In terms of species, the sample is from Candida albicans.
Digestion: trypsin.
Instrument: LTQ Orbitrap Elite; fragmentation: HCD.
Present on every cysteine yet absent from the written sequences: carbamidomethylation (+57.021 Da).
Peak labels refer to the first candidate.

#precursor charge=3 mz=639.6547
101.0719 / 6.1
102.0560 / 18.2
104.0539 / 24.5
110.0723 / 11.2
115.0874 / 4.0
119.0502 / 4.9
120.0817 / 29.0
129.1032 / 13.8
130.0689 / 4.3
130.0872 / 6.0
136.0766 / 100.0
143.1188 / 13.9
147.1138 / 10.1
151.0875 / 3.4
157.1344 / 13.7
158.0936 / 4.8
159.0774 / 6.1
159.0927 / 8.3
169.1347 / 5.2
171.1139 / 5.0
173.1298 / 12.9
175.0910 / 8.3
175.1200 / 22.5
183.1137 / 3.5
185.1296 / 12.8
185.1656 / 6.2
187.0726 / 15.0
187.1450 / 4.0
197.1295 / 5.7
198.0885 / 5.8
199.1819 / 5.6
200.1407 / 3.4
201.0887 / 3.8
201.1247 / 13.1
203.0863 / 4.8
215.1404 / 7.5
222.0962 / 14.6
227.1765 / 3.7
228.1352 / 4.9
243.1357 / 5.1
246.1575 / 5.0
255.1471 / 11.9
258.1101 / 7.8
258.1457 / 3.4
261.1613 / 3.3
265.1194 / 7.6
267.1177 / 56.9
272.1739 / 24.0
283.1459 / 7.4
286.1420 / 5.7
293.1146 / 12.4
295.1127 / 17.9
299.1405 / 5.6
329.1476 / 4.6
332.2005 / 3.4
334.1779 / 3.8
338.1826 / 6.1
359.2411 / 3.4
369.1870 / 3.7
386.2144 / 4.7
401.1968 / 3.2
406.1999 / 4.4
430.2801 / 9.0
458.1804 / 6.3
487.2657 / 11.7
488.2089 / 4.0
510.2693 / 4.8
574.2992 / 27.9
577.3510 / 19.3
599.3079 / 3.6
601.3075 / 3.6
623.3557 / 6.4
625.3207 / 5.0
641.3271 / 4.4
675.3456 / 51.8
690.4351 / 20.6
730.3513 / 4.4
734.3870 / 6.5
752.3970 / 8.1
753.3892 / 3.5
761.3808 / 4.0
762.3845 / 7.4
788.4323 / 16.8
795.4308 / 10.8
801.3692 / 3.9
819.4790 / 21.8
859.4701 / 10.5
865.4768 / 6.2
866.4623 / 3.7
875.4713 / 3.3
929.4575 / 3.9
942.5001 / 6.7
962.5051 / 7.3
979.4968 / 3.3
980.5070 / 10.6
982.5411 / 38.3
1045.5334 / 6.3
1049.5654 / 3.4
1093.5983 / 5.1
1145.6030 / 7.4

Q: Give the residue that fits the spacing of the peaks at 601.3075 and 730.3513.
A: Gap: 129.0438 | Match: glutamate (E) | Residue mass: 129.0426

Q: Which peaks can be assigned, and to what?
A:
y1: 175.1200
y2: 272.1739
y3: 386.2144
y4: 487.2657
y5: 574.2992
y6: 675.3456
y7: 788.4323
y8: 859.4701
y10: 1045.5334
b2: 203.0863
b6: 601.3075
b7: 730.3513
y1-17: 158.0936
y2-17: 255.1471
y3-17: 369.1870
a2: 175.0910
int(AGE): 258.1101
int(N[Deamidated]GL): 286.1420
int(EAAG): 329.1476
immonium E: 102.0560
immonium M: 104.0539

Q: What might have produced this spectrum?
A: {"MAN[Deamidated]GLIEAAGEALTSTNPR": "highly likely"}

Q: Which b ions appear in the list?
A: b2, b6 and b7.

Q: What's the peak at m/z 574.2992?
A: m/z 574.2992 represents y5, namely the last 5 residues (STNPR), charge 1+.